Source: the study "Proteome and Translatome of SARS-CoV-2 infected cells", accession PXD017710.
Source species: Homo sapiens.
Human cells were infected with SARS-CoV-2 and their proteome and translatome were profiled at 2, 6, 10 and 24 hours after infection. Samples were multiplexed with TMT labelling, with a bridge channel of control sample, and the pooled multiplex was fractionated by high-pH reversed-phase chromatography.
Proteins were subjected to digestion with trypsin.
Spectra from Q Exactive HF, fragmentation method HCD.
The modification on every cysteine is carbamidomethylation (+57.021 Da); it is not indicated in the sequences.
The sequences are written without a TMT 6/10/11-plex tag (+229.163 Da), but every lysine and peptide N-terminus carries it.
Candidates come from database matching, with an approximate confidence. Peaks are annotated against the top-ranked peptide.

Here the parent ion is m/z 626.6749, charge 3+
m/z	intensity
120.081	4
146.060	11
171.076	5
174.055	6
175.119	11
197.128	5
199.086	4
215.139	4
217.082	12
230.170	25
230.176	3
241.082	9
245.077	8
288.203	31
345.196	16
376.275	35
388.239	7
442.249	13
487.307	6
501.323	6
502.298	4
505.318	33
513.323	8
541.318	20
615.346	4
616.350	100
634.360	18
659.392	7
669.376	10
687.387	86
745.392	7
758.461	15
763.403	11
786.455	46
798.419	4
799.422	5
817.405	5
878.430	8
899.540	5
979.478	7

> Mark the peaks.
376.275	y1
505.318	y2
634.360	y3
763.403	y4
878.430	y5
979.478	y6
388.239	b2
501.323	b3
616.350	b4
687.387	b5
786.455	b6
899.540	b7
487.307	y2-H2O
745.392	y4-H2O
669.376	b5-H2O
659.392	a5
758.461	a6
197.128	internal TL-H2O
215.139	internal TL
217.082	internal TD
245.077	internal DE
230.170	intact tag

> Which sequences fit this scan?
1) GTLDAVLTDEEEK (0.99)